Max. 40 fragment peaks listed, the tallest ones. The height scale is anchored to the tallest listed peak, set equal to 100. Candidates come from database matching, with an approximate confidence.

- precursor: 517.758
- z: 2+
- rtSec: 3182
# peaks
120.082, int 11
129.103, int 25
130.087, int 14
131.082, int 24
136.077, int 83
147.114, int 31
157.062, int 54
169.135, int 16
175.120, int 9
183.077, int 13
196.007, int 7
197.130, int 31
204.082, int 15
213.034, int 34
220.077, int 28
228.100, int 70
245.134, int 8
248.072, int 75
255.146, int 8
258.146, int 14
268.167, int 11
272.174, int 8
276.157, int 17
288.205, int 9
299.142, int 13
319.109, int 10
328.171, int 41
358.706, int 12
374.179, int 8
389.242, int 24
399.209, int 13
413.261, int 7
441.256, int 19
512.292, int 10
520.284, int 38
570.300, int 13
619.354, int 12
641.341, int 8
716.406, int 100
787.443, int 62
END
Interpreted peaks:
147.11: y1
276.16: y2
389.24: y3
520.28: y4
619.35: y5
716.41: y6
358.71: y6^2
787.44: y7
248.07: b2
319.11: b3
129.10: y1-H2O
130.09: y1-NH3
258.15: y2-H2O
220.08: a2
169.14: internal-PV-CO
197.13: internal-PV
245.13: internal-ML
268.17: internal-APV
328.17: internal-PVM
374.18: internal-MLE
399.21: internal-APVM
441.26: internal-PVML
570.30: internal-PVMLE
Matches:
* SC[+57.0215]APVMLEK	confident, 99%
Modified residues: carbamidomethylation on C2; Formula: C43H75N11O14S2; Explained intensity: 62%; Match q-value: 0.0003; Protein match: MOSC domain-containing protein (692954, A0A8R2RB64); Protein positions: 60-68; Taxon: Bombyx mori; Stretches of unproven order: S1-C2

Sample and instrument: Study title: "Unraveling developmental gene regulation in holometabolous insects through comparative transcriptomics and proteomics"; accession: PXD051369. Sample species: Bombyx mori. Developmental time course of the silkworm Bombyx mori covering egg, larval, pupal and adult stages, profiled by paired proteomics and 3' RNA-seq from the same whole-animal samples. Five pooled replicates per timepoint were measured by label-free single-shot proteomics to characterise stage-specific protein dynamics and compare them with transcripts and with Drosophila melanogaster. Experimental condition: material: whole animal; time: egg, freshly laid (white); stage: egg. Peptides were generated by digestion with trypsin. Note that the data were acquired on Orbitrap Exploris 480 with HCD fragmentation.